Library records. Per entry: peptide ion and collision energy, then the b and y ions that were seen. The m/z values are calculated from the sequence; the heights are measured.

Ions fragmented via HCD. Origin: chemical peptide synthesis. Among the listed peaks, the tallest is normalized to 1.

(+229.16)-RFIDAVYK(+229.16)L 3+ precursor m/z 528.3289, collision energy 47
-----
* 132.1019; 0.03 y1
* 193.6393; 0.21 b1++
* 267.1735; 0.08 b2++
* 323.7155; 0.04 b3++
* 381.2290; 1.00 b4++
* 386.2713; 0.21 b1
* 416.7476; 0.14 b5++
* 466.2818; 0.06 b6++
* 489.3598; 0.25 y2
* 533.3397; 0.05 b2
* 547.8134; 0.02 b7++
* 646.4238; 0.05 b3
* 652.4232; 0.21 y3
* 751.4915; 0.04 y4
* 761.4507; 0.37 b4
* 822.5287; 0.05 y5
* 832.4879; 0.14 b5
* 931.5563; 0.05 b6
* 937.5556; 0.01 y6
* 1094.6196; 0.02 b7
-----

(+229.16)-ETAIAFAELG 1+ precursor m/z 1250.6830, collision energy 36
-----
* 359.2128; 0.26 b1
* 460.2605; 0.40 b2
* 531.2976; 1.00 b3
* 644.3817; 0.72 b4
* 715.4188; 0.67 b5
* 862.4872; 0.24 b6
* 933.5243; 0.13 b7
* 1062.5669; 0.09 b8
* 1175.6510; 0.01 b9
-----

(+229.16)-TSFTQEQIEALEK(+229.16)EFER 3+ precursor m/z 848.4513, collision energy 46
-----
* 175.1190; 0.87 y1
* 226.1186; 0.03 y3++
* 304.1616; 0.11 y2
* 331.2179; 0.55 b1
* 418.2499; 0.96 b2
* 451.2299; 0.33 y3
* 469.2689; 0.05 y5++
* 533.7902; 0.02 y6++
* 565.3184; 1.00 b3
* 580.2725; 0.12 y4
* 590.3322; 0.02 y7++
* 625.8508; 0.04 y8++
* 666.3660; 0.71 b4
* 690.3721; 0.02 y9++
* 794.4246; 0.54 b5
* 923.4672; 0.39 b6
* 937.5305; 0.13 y5
* 1051.5258; 0.18 b7
* 1066.5730; 0.07 y6
* 1120.5962; 0.02 b15++
* 1164.6099; 0.03 b8
* 1179.6571; 0.06 y7
* 1250.6942; 0.11 y8
* 1293.6525; 0.03 b9
* 1364.6896; 0.02 b10
* 1379.7368; 0.10 y9
* 1492.8209; 0.04 y10
-----

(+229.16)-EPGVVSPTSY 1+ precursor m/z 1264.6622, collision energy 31
-----
* 182.0812; 0.01 y1
* 269.1132; 0.04 y2
* 359.2128; 0.88 b1
* 370.1609; 0.02 y3
* 456.2656; 0.06 b2
* 467.2137; 0.25 y4
* 513.2870; 0.28 b3
* 554.2457; 0.17 y5
* 612.3555; 1.00 b4
* 653.3141; 0.02 y6
* 711.4238; 0.86 b5
* 798.4559; 0.74 b6
* 895.5087; 0.02 b7
* 906.4567; 0.46 y9
* 996.5563; 0.08 b8
* 1083.5884; 0.09 b9
-----

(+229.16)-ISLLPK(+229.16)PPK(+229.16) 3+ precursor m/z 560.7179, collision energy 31
-----
* 285.6943; 0.07 y3++
* 343.2543; 0.22 b1
* 376.2757; 0.14 y1
* 430.2863; 0.08 b2
* 464.3232; 0.02 y4++
* 473.3285; 0.12 y2
* 512.8496; 0.90 y5++
* 543.3704; 0.22 b3
* 555.8862; 1.00 b6++
* 569.3916; 0.20 y6++
* 570.3813; 0.65 y3
* 604.4125; 0.04 b7++
* 625.9337; 0.08 y7++
* 656.4544; 0.42 b4
* 669.4497; 0.47 y8++
* 753.5072; 0.05 b5
* 927.6392; 0.02 y4
* 1024.6919; 0.11 y5
* 1110.7651; 0.03 b6
-----

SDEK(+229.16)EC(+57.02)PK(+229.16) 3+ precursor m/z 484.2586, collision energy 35
-----
* 203.0663; 0.16 b2
* 237.1679; 0.14 y2++
* 317.1832; 0.03 y3++
* 332.1089; 0.03 b3
* 345.1870; 0.07 b4++
* 376.2757; 0.29 y1
* 409.7083; 0.02 b5++
* 473.3285; 1.00 y2
* 560.3334; 0.04 y5++
* 624.8547; 0.04 y6++
* 633.3591; 0.10 y3
* 689.3668; 0.12 b4
* 762.4017; 0.03 y4
* 818.4093; 0.09 b5
* 978.4400; 0.01 b6
-----

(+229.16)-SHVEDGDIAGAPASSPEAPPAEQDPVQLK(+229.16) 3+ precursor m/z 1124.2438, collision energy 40
-----
* 227.6342; 0.02 b2++
* 277.1684; 0.03 b3++
* 317.2022; 0.15 b1
* 341.6897; 0.08 b4++
* 376.2757; 0.43 y1
* 399.2032; 0.06 b5++
* 407.2734; 0.02 y5++
* 427.7139; 0.05 b6++
* 454.2611; 0.45 b2
* 485.2274; 0.78 b7++
* 489.3598; 0.29 y2
* 541.7694; 0.08 b8++
* 553.3296; 0.30 b3
* 577.2880; 0.07 b9++
* 605.7987; 0.12 b10++
* 617.4184; 0.28 y3
* 641.3173; 0.02 b11++
* 682.3721; 0.20 b4
* 716.4868; 0.07 y4
* 725.9088; 0.17 y11++
* 797.3991; 0.43 b5
* 813.5396; 1.00 y5
* 854.4205; 0.07 b6
* 928.5665; 0.13 y6
* 969.4475; 0.90 b7
* 1056.6251; 0.07 y7
* 1082.5316; 0.22 b8
* 1153.5687; 0.19 b9
* 1185.6677; 0.05 y8
* 1210.5901; 0.32 b10
* 1256.7048; 0.05 y9
* 1281.6273; 0.27 b11
* 1353.7576; 0.10 y10
* 1450.8103; 0.16 y11
-----

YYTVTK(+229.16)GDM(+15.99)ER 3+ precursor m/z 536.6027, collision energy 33
-----
* 175.1190; 0.05 y1
* 327.1339; 0.12 b2
* 428.1816; 0.05 b3
* 451.1969; 0.05 y3
* 490.7552; 0.08 y6++
* 541.2791; 0.41 y7++
* 590.8133; 0.23 y8++
* 623.2454; 0.08 y5
* 641.3372; 1.00 y9++
* 722.8688; 0.16 y10++
-----